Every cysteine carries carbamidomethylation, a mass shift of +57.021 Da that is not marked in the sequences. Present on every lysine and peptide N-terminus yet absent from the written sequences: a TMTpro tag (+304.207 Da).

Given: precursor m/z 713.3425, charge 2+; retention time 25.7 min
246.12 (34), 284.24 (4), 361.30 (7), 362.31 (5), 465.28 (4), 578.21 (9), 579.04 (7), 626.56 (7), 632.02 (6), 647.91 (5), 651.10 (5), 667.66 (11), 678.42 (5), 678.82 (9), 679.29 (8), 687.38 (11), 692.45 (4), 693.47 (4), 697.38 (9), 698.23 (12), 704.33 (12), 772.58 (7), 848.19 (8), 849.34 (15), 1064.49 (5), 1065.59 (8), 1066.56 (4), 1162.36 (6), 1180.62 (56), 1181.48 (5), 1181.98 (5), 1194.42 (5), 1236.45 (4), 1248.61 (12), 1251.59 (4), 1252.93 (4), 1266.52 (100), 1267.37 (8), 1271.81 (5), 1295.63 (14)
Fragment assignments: [(246.12, "y2"), (361.30, "y3"), (848.19, "y8"), (1064.49, "y10"), (578.21, "b3"), (849.34, "b6"), (1065.59, "b8"), (1180.62, "b9"), (1251.59, "b10"), (1162.36, "b9-H2O"), (679.29, "a4"), (704.33, "p-H2O++"), (1066.56, "b8 iso1"), (1181.48, "b9 iso1")]
Possible identities:
- GSEEAASEDAR | 0.99
Mods: only the fixed ones | Molecular formula: C50[13C]7H93N15[15N]2O25 | Calculated monoisotopic mass: 1424.6704 Da | Mass error: +0.0 ppm | Bond coverage: 6 of 10 | Protein: Chloride intracellular channel protein 6 (Clic6, Q8BHB9) | Taxon: Mus musculus | Specificity: one end was not made by the enzyme | Stretches of unproven order: S2-E3, E4-A6, S7-E8

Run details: The biological source of the sample is Mus musculus. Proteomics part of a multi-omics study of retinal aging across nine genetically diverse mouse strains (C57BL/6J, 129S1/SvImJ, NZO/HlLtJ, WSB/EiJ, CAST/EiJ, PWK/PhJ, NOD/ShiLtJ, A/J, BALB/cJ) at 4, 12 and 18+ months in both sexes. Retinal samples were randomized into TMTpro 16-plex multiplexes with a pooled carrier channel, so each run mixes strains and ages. Recorded for this sample: material: retina; mixed conditions: nine mouse strains at 4, 12 and 18 months, both sexes, plus pooled carrier channel. Protease used: trypsin. Peptides were fragmented with CID and the spectra were recorded on Orbitrap Eclipse. Fragments were measured at unit resolution, so match them within 0.5 m/z.